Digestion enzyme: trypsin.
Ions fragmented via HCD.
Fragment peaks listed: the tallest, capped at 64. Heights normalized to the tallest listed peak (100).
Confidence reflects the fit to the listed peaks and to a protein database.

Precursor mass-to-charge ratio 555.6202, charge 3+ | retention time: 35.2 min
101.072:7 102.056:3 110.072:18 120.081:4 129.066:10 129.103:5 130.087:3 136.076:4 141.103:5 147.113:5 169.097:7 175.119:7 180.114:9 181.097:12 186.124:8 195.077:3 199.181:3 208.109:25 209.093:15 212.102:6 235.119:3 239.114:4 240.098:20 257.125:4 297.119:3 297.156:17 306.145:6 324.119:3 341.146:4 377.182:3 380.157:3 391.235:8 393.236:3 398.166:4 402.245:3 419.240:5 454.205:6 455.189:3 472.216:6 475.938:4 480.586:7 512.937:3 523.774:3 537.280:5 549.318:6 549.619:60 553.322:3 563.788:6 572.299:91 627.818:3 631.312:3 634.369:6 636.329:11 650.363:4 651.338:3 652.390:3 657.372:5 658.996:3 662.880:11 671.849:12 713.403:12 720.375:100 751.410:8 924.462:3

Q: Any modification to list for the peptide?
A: No, none.

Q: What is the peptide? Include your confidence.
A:
- QPPAQPPRTGSEFPR, probability 0.99

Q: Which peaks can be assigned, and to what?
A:
a1: 101.072
E immonium: 102.056
F immonium: 120.081
int PA-CO: 141.103
int PA: 169.097
y1: 175.119
b2-H2O: 208.109
b2-NH3: 209.093
int PAQ: 297.156
b3-NH3: 306.145
b4-NH3: 377.182
y3: 419.240
y13^3: 480.586
y14^3: 512.937
y9^2: 523.774
precursor-H2O^3: 549.619
y10-NH3^2: 563.788
y10^2: 572.299
y11-NH3^2: 627.818
y11^2: 636.329
y12^2: 671.849
y13^2: 720.375